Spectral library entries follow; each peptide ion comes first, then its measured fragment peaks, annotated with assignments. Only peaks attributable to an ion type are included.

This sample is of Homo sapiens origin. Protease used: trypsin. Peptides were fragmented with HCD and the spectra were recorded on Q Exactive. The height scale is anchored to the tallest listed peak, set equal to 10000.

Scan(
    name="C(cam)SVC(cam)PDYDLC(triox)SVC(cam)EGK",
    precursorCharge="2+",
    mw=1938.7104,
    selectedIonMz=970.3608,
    peaks=[
    (185.0921,529,"int. PD-CO"),
    (204.1347,3621,"y2+"),
    (213.0878,2324,"int. PD"),
    (315.1668,1514,"y3-H2O+"),
    (333.1772,2917,"y3+"),
    (347.1383,2262,"b3+"),
    (373.1196,1158,"int. C(cam)PD"),
    (376.1514,1420,"int. PDY"),
    (389.1500,535,"int. VC(cam)E"),
    (476.1852,627,"y4-NH3+"),
    (491.1794,3823,"int. PDYD"),
    (493.2080,10000,"y4+"),
    (592.2778,4001,"y5+"),
    (604.2637,2153,"int. PDYDL"),
    (679.3076,5137,"y6+"),
    (830.3032,1930,"y7+"),
    (1058.4180,692,"y9+"),
    (1221.4766,578,"y10+"),
    (1433.5581,4685,"y12+")
]
)
Est. probability: 90%

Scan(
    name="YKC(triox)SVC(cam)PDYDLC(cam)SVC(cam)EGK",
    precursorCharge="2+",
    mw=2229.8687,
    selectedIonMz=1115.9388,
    peaks=[
    (204.1348,1694,"y2+"),
    (275.1390,529,"b2-NH3+"),
    (292.1653,2705,"b2+"),
    (315.1671,877,"y3-H2O+"),
    (329.1276,1110,"int. SVC(cam)-H2O"),
    (333.1771,961,"y3+"),
    (347.1383,1060,"int. SVC(cam)"),
    (373.1182,398,"int. C(cam)PD"),
    (491.1781,1050,"int. PDYD"),
    (493.2073,5649,"y4+"),
    (530.1937,415,"b4+"),
    (592.2776,1938,"y5+"),
    (611.2537,410,"b5-H2O+"),
    (629.2594,516,"b5+"),
    (679.3156,5093,"y6+"),
    (764.2917,473,"int. PDYDLC(cam)"),
    (789.2844,1085,"b6+"),
    (839.3387,2277,"y7+"),
    (952.4218,2168,"y8+"),
    (1067.4507,3914,"y9+"),
    (1230.5182,1489,"y10+"),
    (1345.5468,767,"y11+"),
    (1424.5835,536,"y12-H2O+"),
    (1442.5933,10000,"y12+"),
    (1602.6198,1975,"y13+"),
    (1788.7275,505,"y15+")
]
)
Est. probability: 90%